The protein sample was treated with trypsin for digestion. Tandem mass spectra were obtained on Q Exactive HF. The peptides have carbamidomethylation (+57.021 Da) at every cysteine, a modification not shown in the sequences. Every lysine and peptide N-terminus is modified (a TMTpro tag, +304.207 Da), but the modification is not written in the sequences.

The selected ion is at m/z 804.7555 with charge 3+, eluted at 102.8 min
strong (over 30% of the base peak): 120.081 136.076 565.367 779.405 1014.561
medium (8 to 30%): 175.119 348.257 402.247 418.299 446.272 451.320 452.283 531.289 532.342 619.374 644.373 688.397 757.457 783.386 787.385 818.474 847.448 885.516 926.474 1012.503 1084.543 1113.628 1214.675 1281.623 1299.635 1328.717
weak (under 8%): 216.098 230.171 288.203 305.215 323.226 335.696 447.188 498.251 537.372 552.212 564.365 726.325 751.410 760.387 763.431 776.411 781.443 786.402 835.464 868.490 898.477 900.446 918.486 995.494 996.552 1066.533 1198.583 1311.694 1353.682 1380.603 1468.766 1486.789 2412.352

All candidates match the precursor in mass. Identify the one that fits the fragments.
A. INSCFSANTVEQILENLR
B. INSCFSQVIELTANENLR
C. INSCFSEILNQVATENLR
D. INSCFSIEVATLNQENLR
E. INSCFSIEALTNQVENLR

INSCFSANTVEQILENLR, candidate A. Matched fragment ions of the b and y series: 20 for A, 10 for B, 10 for C, 10 for D and 10 for E.

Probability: 99%
Labelled peaks:
y8: 1014.561
imm F: 120.081
b4: 779.405
y5: 644.373
y9: 1113.628
b9-H2O: 1281.623
y7: 885.516
y1: 175.119
b3: 619.374
y6: 757.457
b5: 926.474
y4: 531.289
b7: 1084.543
b1: 418.299
y11: 1328.717
b9: 1299.635
b2: 532.342
y10: 1214.675
y3: 402.247
b8: 1198.583
tag ion: 305.215
b6-H2O: 995.494
a4: 751.410
a5: 898.477
y11-NH3: 1311.694
b7-H2O: 1066.533
int(NT): 216.098
y7-NH3: 868.490
y13-H2O: 1468.766
y8-H2O: 996.552
y13: 1486.789
y2: 288.203